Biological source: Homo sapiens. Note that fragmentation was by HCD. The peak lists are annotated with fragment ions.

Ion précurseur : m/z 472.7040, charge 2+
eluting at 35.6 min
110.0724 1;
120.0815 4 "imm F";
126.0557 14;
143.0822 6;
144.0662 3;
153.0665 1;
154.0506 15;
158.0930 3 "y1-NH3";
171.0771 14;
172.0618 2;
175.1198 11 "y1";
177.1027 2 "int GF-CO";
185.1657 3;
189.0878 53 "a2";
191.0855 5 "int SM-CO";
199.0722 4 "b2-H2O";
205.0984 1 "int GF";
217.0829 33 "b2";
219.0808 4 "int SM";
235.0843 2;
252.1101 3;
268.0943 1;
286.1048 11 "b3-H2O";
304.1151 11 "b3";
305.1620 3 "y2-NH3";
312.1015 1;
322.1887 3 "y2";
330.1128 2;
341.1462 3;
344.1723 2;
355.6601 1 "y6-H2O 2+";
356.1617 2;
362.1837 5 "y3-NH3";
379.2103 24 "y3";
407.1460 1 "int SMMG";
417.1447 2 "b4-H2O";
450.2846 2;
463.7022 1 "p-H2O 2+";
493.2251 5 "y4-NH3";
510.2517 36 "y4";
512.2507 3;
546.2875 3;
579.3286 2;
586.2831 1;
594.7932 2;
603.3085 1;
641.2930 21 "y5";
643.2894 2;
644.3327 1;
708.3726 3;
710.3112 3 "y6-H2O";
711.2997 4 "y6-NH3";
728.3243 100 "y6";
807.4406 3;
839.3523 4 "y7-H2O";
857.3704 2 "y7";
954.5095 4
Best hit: SESMMGFR (0.99)
Intensity explained: 78%; Bond coverage: 7 of 7; From protein: Dystrobrevin alpha (DTNA, Q9Y4J8); Measured neutral mass: 943.393 Da; Order not fixed by the main ion series: none